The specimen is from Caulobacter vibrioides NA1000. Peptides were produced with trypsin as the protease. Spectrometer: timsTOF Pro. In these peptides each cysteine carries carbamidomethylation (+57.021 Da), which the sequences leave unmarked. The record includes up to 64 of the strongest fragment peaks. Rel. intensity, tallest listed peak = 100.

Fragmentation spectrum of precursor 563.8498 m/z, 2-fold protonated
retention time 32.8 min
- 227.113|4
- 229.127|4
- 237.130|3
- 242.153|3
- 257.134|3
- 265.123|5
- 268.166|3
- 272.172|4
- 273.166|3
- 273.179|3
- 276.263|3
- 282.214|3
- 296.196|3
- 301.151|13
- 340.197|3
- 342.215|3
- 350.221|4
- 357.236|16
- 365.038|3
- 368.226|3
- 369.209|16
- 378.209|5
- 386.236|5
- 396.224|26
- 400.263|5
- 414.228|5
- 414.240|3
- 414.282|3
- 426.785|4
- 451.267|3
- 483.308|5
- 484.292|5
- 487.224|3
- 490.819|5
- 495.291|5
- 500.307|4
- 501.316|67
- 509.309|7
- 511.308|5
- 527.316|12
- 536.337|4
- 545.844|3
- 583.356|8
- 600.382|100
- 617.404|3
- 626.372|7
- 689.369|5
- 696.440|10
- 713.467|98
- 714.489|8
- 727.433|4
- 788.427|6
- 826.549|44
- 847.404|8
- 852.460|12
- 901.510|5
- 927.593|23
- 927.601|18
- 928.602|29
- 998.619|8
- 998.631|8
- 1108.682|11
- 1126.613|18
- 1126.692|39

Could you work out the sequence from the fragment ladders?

Converting the precursor at m/z 563.8498 (2+) to neutral mass gives 1125.685 Da.

y series (read from the C-terminus; start 19.018, water plus a proton):
y2 272.172: +253.154 = a mass that would fit P + R
y3 400.263: +128.091 = K
y4 501.316: +101.053 = T
y5 600.382: +99.066 = V
y6 713.467: +113.085 = L/I
y7 826.549: +113.082 = L/I
y8 927.601: +101.052 = T
y9 998.631: +71.030 = A
How far from the last y ion to MH+? 128.06 = a mass that would fit Q, or A + G

The b ladder begins at 1.007 (a proton) and is read from the N-terminus:
b? 301.151: +300.144 = residues left unassigned
b? 414.240: +113.089 = L/I
b? 527.316: +113.076 = L/I
b? 727.433: +200.117 = a mass that would fit L/I + S, or T + V
Difference between MH+ less water and the last b ion: 381.25 = residues left unassigned

The steps fix [gap 128.06]ATLLVTK[gap 253.154], where a mass stands for residues that they leave open. Mass does not tell L from I, so L stands for either.

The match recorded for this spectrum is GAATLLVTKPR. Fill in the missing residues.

The gap of 128.06 is GA, calculated 128.059.
The gap of 253.154 is PR, calculated 253.154.
Whole peptide: calculated 1125.687 Da, measured 1125.685.

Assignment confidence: 0.99
Peak identities:
y(2): 272.172
b(4): 301.151
y(6)++: 357.236
b(5)-H2O: 396.224
y(3): 400.263
b(5): 414.240
y(4)-H2O: 483.308
y(4)-NH3: 484.292
y(9)-H2O++: 490.819
y(4): 501.316
b(6)-H2O: 509.309
b(6): 527.316
y(5)-NH3: 583.356
y(5): 600.382
y(6)-NH3: 696.440
y(6): 713.467
b(8): 727.433
y(7): 826.549
y(8): 927.601
y(9): 998.631
parent: 1126.692